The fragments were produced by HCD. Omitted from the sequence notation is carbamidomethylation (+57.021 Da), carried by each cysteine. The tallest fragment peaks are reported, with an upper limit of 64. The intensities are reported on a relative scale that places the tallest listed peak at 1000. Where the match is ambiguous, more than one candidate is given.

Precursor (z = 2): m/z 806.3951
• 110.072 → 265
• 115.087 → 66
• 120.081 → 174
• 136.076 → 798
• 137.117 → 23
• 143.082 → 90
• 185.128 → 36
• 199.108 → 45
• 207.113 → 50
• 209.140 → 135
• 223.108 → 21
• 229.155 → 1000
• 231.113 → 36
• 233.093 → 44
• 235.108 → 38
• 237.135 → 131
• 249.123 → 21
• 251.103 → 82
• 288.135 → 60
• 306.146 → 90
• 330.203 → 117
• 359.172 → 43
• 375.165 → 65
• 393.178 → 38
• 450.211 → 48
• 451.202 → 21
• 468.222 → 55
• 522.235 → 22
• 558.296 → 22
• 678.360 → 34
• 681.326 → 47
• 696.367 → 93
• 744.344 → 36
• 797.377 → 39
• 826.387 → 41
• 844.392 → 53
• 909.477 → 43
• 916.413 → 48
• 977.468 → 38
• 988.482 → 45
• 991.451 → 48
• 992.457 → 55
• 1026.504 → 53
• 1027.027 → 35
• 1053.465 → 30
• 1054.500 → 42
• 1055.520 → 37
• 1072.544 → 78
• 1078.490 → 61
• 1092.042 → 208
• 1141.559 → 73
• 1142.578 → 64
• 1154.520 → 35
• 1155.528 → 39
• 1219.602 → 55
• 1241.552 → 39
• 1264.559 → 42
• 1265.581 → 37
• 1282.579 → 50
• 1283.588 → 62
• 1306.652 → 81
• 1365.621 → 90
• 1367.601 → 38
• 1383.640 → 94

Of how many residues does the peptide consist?
It has 14 residues.

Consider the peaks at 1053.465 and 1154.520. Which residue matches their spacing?
The separation is 101.055, consistent with threonine (T) at residue mass 101.048.

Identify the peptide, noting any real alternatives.
1. AAYSFYNVHTQTPL, probability 0.99

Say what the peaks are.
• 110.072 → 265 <imm H>
• 115.087 → 66 <a2>
• 120.081 → 174 <imm F>
• 136.076 → 798 <imm Y>
• 137.117 → 23 <none>
• 143.082 → 90 <b2>
• 185.128 → 36 <none>
• 199.108 → 45 <internal TP>
• 207.113 → 50 <internal AY-CO>
• 209.140 → 135 <internal VH-CO>
• 223.108 → 21 <internal YS-CO>
• 229.155 → 1000 <y2>
• 231.113 → 36 <none>
• 233.093 → 44 <internal YS-H2O>
• 235.108 → 38 <internal AY>
• 237.135 → 131 <internal VH>
• 249.123 → 21 <none>
• 251.103 → 82 <internal YS>
• 288.135 → 60 <b3-H2O>
• 306.146 → 90 <b3>
• 330.203 → 117 <y3>
• 359.172 → 43 <none>
• 375.165 → 65 <b4-H2O>
• 393.178 → 38 <b4>
• 450.211 → 48 <none>
• 451.202 → 21 <none>
• 468.222 → 55 <internal HTQT>
• 522.235 → 22 <b5-H2O>
• 558.296 → 22 <none>
• 678.360 → 34 <y6-H2O>
• 681.326 → 47 <none>
• 696.367 → 93 <y6>
• 744.344 → 36 <none>
• 797.377 → 39 <prec-H2O++>
• 826.387 → 41 <none>
• 844.392 → 53 <none>
• 909.477 → 43 <y8>
• 916.413 → 48 <b8>
• 977.468 → 38 <none>
• 988.482 → 45 <none>
• 991.451 → 48 <none>
• 992.457 → 55 <none>
• 1026.504 → 53 <none>
• 1027.027 → 35 <none>
• 1053.465 → 30 <b9>
• 1054.500 → 42 <none>
• 1055.520 → 37 <y9-NH3>
• 1072.544 → 78 <y9>
• 1078.490 → 61 <none>
• 1092.042 → 208 <none>
• 1141.559 → 73 <none>
• 1142.578 → 64 <none>
• 1154.520 → 35 <b10>
• 1155.528 → 39 <b10 iso1>
• 1219.602 → 55 <y10>
• 1241.552 → 39 <none>
• 1264.559 → 42 <b11-H2O>
• 1265.581 → 37 <b11-NH3>
• 1282.579 → 50 <b11>
• 1283.588 → 62 <b11 iso1>
• 1306.652 → 81 <y11>
• 1365.621 → 90 <b12-H2O>
• 1367.601 → 38 <none>
• 1383.640 → 94 <b12>

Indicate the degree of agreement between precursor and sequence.
The error is +1.7 ppm relative to the theoretical m/z of 806.3937.

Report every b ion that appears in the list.
b2, b3, b4, b8, b9, b10, b11 and b12.

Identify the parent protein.
Glycylpeptide N-tetradecanoyltransferase 1 (NMT1, P30419), residues 418 to 431.